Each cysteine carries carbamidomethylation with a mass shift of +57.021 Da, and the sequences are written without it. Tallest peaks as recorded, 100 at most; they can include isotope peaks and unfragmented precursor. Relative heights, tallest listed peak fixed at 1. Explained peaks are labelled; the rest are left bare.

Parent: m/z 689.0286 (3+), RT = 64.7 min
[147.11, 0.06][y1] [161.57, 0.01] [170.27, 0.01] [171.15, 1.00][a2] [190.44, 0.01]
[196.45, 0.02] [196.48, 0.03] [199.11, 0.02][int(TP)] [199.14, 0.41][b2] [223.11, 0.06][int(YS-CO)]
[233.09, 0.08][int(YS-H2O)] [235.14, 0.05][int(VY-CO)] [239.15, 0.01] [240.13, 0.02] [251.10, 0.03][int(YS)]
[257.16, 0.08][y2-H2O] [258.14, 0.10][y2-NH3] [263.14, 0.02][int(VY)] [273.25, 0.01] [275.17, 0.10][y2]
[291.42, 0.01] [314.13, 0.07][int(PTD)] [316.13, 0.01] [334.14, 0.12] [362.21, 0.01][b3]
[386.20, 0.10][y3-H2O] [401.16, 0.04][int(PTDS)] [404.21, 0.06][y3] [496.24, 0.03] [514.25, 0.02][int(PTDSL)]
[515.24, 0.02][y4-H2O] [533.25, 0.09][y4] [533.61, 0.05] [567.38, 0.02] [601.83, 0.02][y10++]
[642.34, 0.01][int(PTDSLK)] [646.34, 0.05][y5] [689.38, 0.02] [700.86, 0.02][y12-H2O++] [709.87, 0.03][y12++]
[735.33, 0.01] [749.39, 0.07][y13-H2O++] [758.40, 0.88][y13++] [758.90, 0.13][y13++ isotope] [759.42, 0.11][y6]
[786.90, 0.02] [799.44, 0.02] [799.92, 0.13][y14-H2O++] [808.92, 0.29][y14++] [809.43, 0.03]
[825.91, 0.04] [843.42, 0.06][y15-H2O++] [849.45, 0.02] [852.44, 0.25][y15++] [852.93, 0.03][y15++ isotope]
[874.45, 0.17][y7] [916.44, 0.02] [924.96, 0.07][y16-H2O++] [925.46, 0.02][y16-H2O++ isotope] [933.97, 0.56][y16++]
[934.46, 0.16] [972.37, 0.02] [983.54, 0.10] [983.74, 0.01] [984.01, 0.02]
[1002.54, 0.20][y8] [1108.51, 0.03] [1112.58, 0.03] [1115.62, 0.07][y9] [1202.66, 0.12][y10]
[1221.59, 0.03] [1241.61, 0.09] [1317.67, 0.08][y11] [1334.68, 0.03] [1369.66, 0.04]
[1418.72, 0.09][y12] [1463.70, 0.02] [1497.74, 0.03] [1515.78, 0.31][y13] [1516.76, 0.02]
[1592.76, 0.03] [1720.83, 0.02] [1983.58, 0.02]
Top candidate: VVYSTPTDSLKDLLEEQK
How sure: confident
Backbone bonds with an ion: 16 of 17; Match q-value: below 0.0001; Protein: Mannose-1-phosphate guanyltransferase (SMACR_07787, A0A8S8ZMK7); Location: 214-231; Taxon: Sordaria macrospora; Measured neutral mass: 2064.064 Da; Stretches of unproven order: none

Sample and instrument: The biological source of the sample is Sordaria macrospora. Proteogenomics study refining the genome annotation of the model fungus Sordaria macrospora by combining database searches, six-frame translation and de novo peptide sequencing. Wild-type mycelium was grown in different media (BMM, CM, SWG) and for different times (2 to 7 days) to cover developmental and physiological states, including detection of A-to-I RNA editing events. Recorded for this sample: strain: R19027 (wild type); genotype: wild type; genome: PRJNA391581; material: mycelium; time: 7 days; medium: BMM liquid medium; method: trypsin digestion, pH 8. Proteolysis: trypsin.